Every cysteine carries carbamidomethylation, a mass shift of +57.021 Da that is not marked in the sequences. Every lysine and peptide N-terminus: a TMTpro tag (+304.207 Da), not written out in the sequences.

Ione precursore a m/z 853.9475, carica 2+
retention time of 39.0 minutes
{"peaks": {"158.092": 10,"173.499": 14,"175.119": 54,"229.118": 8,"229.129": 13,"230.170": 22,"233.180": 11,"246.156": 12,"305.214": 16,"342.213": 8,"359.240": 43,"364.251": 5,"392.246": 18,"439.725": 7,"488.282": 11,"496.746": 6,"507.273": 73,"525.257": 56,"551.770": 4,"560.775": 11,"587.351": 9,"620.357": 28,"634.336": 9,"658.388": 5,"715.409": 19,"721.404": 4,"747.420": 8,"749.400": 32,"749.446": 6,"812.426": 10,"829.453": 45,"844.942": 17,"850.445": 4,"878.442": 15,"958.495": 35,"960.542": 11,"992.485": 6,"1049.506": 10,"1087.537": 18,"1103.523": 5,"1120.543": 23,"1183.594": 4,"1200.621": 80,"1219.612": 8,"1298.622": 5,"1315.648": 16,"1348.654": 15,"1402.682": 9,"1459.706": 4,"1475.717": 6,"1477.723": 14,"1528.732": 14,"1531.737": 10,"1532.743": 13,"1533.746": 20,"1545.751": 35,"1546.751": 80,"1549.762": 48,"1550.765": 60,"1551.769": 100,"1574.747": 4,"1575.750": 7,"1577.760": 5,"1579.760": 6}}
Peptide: SDIEENGAVEIAR
Estimated confidence: very high
Next best: none
Elemental formula: C65[13C]7H120N18[15N]2O27
Error: -0.2 ppm
Share of listed intensity explained: 53%
Cleavages seen: 12 of 12
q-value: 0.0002
Protein match: cAMP-dependent protein kinase type II-beta regulatory subunit (Prkar2b, P12369)
Location: 329-341
Measured neutral mass: 1705.880 Da
Order not fixed by the main ion series: none
Matched peaks: y11 = 1200.62; b2 = 507.27; y1 = 175.12; y8 = 829.45; y3 = 359.24; y9 = 958.50; b4 = 749.40; b3 = 620.36; b8 = 1120.54; y7 = 715.41; b1 = 392.25; y10 = 1087.54; parent-H2O²⁺ = 844.94; y12 = 1315.65; cleaved tag = 305.21; b5 = 878.44; b10 = 1348.65; y2-NH3 = 229.13; y2 = 246.16; y4 = 488.28; b7 = 1049.51; y8-NH3 = 812.43; y1-NH3 = 158.09; y5 = 587.35; int DI = 229.12; y3-NH3 = 342.21; b9 = 1219.61; b6 = 992.49; y6 = 658.39; y12-NH3 = 1298.62; a1 = 364.25; b8-NH3 = 1103.52; y11-NH3 = 1183.59; a5 = 850.45; a4 = 721.40

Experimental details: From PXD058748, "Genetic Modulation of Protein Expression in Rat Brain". Organism(s): Rattus norvegicus. Recorded for this sample: material: whole brain. Protein digestion was performed with trypsin. Acquisition details: instrument Orbitrap Fusion, fragmentation HCD.